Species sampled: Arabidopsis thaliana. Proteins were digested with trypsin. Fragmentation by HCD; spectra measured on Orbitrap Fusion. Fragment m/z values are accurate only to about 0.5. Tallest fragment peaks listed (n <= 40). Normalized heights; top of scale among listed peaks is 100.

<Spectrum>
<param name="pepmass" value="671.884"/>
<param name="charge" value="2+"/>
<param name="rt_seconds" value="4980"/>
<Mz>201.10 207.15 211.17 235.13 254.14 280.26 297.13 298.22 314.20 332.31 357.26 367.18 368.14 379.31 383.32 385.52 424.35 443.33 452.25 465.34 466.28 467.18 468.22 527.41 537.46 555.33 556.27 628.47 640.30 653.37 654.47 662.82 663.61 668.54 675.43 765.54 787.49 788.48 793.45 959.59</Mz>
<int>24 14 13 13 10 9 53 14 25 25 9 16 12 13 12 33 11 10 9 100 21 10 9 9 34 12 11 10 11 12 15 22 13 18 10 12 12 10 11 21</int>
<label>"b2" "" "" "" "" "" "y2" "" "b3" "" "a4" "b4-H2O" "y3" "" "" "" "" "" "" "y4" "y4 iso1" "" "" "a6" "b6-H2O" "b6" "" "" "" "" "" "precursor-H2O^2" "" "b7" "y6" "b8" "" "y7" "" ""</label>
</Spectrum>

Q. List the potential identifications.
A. SLLALGLPIPAYD (confidence 99%)

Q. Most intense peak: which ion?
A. What appears at m/z 465.34 is y4, namely the last 4 residues (PAYD), charge 1+.

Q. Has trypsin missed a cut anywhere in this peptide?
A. None were missed.

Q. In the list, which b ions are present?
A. b2, b3, b6, b7 and b8.

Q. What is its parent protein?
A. Glycine--tRNA ligase, chloroplastic/mitochondrial 2 (EDD1, Q8L785), residues 292 to 304; it is shared, with other genes numbering 4.